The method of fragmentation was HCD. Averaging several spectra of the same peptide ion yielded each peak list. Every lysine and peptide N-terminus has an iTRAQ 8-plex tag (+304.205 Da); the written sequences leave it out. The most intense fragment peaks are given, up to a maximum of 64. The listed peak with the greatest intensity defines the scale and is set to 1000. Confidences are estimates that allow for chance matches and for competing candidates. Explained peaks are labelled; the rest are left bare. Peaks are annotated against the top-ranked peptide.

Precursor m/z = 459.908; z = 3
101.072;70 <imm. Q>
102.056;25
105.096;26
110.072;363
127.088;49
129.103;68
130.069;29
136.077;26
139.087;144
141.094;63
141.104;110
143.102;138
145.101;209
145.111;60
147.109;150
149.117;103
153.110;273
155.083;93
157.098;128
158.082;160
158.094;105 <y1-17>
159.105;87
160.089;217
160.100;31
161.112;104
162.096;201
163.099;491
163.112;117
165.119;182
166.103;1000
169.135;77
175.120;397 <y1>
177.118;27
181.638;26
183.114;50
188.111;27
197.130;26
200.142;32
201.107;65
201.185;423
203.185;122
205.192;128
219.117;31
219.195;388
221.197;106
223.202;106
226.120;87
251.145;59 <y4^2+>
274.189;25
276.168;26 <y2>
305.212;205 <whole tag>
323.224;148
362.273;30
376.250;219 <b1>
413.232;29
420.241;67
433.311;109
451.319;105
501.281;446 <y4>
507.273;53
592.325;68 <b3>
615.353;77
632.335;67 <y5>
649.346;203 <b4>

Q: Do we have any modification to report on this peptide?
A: No, none.

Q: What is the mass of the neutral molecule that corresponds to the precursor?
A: Neutral mass = 3 × (m/z − 1.00728) = 1376.702 Da.

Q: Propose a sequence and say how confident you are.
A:
  ATDGPMPQTR: confident

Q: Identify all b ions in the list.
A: b1, b3 and b4.